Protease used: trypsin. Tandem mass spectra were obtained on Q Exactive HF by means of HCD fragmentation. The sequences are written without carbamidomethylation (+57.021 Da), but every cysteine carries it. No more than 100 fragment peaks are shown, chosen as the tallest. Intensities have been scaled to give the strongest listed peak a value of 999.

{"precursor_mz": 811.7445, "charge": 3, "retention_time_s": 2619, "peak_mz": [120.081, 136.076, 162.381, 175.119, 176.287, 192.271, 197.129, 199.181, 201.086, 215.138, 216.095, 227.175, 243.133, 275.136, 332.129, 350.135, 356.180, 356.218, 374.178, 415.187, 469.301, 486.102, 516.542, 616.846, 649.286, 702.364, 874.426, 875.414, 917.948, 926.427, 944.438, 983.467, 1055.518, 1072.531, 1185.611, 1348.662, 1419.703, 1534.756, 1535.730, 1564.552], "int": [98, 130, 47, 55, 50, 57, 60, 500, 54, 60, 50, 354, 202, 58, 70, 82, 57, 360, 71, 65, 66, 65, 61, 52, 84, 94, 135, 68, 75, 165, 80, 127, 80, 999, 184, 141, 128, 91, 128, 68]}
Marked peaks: 874.43 [y7], 1072.53 [y9 +PT], 1185.61 [y10 +I], 1348.66 [y11 +Y], 1419.70 [y12 +A], 227.18 [b2 +II], 356.22 [b3 +E], 469.30 [b4 +L], 199.18 [a2], 201.09 [int(AE)], 215.14 [int(IE-CO)], 243.13 [int(IE)], 332.13 [int(MAE)], 350.14 [int(DAY)], 136.08 [imm Y]
Call: IIELMAEVDAYIPTPERETDK (confidence 0.90)
Mods: none; Chemical formula: C107H173N25O37S; Theoretical neutral mass: 2432.2145 Da; Cleavages seen: 8 of 20; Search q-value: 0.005; Precursor neutral mass: 2432.212 Da